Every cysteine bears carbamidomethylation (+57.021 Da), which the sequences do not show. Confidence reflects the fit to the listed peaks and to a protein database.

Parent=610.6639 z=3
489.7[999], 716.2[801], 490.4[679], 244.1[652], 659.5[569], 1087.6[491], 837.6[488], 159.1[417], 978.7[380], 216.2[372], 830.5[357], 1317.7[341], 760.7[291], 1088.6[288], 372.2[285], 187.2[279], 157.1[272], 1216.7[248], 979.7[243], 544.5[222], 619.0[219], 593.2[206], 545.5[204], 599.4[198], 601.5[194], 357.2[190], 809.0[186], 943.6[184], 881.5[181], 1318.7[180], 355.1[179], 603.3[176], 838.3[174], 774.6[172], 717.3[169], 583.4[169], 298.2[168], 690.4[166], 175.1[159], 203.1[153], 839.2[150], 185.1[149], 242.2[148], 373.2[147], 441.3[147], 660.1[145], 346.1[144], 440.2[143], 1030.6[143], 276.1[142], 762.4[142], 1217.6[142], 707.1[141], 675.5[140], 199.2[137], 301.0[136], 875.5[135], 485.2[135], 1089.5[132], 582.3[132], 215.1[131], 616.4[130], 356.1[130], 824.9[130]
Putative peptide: GVGWLTEGSLNLEQAKK
Match confidence: 99%
Mods: none | Molecular formula: C81H132N22O26 | Theoretical neutral mass: 1828.9683 Da | Precursor error: +0.9 ppm | Bond coverage: 11 of 16 | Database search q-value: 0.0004 | Protein match: Nebulin-related-anchoring protein (NRAP, Q86VF7) | Observed mass: 1828.970 Da
Fragment matches:
489.7[999] = ?, 716.2[801] = y13++, 490.4[679] = ?, 244.1[652] = ?, 659.5[569] = y12++, 1087.6[491] = y10, 837.6[488] = y15++, 159.1[417] = imm. W, 978.7[380] = ?, 216.2[372] = ?, 830.5[357] = y7, 1317.7[341] = y12, 760.7[291] = ?, 1088.6[288] = y10 13C, 372.2[285] = a4 or b7++, 187.2[279] = ?, 157.1[272] = b2, 1216.7[248] = y11, 979.7[243] = ?, 544.5[222] = y10++, 619.0[219] = ?, 593.2[206] = ?, 545.5[204] = ?, 599.4[198] = ?, 601.5[194] = ?, 357.2[190] = ?, 809.0[186] = y14++, 943.6[184] = y8, 881.5[181] = ?, 1318.7[180] = y12 13C, 355.1[179] = ?, 603.3[176] = y5, 838.3[174] = ?, 774.6[172] = ?, 717.3[169] = ?, 583.4[169] = ?, 298.2[168] = ?, 690.4[166] = ?, 175.1[159] = ?, 203.1[153] = ?, 839.2[150] = ?, 185.1[149] = ?, 242.2[148] = ?, 373.2[147] = ?, 441.3[147] = ?, 660.1[145] = ?, 346.1[144] = y3, 440.2[143] = y12+++, 1030.6[143] = y9, 276.1[142] = ?, 762.4[142] = ?, 1217.6[142] = y11 13C, 707.1[141] = ?, 675.5[140] = ?, 199.2[137] = ?, 301.0[136] = ?, 875.5[135] = ?, 485.2[135] = a5, 1089.5[132] = ?, 582.3[132] = ?, 215.1[131] = ?, 616.4[130] = ?, 356.1[130] = ?, 824.9[130] = ?

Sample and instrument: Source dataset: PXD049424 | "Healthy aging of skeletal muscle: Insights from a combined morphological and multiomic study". Origin (species): Homo sapiens. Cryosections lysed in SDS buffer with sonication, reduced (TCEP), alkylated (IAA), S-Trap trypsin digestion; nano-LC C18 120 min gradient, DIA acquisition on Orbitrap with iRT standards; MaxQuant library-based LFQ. Experimental condition: material: skeletal muscle biopsy; clinical group: healthy (no neuromuscular disorder); extract: whole tissue protein lysate, tryptic digest. The proteins had been digested by trypsin. Setup: Orbitrap Fusion Lumos, HCD. Fragment m/z values are accurate only to about 0.5.